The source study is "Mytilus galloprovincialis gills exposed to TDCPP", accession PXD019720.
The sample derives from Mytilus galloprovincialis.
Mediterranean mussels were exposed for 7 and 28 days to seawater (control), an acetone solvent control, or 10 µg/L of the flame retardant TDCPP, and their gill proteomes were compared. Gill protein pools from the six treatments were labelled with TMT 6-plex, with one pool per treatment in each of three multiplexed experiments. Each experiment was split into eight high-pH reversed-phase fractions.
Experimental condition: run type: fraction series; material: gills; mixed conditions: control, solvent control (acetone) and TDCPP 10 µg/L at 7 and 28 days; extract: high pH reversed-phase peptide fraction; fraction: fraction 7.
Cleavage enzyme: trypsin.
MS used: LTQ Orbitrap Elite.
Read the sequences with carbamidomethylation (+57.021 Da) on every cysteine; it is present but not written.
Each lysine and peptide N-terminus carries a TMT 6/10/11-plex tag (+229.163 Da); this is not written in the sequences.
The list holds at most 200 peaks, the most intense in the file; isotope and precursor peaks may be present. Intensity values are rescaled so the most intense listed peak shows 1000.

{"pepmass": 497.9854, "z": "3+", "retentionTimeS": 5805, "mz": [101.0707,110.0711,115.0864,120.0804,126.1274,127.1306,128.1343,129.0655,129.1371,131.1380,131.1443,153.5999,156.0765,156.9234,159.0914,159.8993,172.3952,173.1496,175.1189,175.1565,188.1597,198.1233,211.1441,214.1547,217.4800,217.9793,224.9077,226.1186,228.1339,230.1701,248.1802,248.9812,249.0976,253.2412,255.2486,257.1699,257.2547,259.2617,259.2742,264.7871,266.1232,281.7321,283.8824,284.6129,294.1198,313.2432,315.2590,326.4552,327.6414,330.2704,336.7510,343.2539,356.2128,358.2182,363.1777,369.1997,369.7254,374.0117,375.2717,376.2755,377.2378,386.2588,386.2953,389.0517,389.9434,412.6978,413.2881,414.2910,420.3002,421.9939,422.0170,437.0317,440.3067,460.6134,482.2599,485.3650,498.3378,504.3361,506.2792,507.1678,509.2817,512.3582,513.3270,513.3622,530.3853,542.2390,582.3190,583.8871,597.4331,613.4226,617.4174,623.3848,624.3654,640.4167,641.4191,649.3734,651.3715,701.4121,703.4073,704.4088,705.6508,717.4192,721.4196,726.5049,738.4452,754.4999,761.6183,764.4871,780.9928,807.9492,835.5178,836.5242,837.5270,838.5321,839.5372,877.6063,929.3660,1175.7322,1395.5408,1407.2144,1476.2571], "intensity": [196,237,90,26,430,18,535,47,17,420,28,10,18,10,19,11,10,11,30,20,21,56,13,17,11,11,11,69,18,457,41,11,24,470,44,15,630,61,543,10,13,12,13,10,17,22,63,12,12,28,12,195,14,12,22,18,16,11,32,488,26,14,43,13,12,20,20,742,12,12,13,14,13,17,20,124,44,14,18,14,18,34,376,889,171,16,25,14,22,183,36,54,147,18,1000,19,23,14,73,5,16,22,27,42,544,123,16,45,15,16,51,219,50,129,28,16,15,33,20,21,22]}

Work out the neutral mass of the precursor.
By the relation M = (m/z − 1.00728) × 3, M is 1490.934 Da.

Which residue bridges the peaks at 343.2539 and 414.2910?
The interval measures 71.0371 and matches alanine (A), residue mass 71.0371.

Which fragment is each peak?
376.2755 [y1+ +K]; 513.3270 [y2+ +H]; 257.1699 [y2++]; 738.4452 [y4+ +PQ]; 369.7254 [y4++]; 343.2539 [b1+ +L]; 414.2910 [b2+ +A]; 513.3622 [b3+ +V]; 641.4191 [b4+ +Q]; 754.4999 [b5+ +I]; 623.3848 [y3-H2O+]; 624.3654 [y3-NH3+]; 721.4196 [y4-NH3+]; 315.2590 [a1+]; 386.2953 [a2+]; 485.3650 [a3+]; 613.4226 [a4+]; 726.5049 [a5+]; 198.1233 [PQ-CO internal]; 211.1441 [IP internal]; 226.1186 [PQ internal]; 228.1339 [VQ internal]; 266.1232 [QH internal]; 363.1777 [PQH internal]; 101.0707 [Q immonium]; 110.0711 [H immonium]; 230.1701 [tag ion]; 126.1274 [reporter ion]; 127.1306 [reporter ion]; 128.1343 [reporter ion]; 129.1371 [reporter ion]; 131.1380 [reporter ion]; 131.1443 [reporter ion]

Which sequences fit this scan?
LAVQIPQHK - 99%

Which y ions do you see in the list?
y1, y2 and y4.

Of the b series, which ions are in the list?
b1, b2, b3, b4 and b5.

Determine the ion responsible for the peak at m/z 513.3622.
m/z 513.3622 corresponds to b3+, i.e. the first 3 residues (LAV), charge 1+.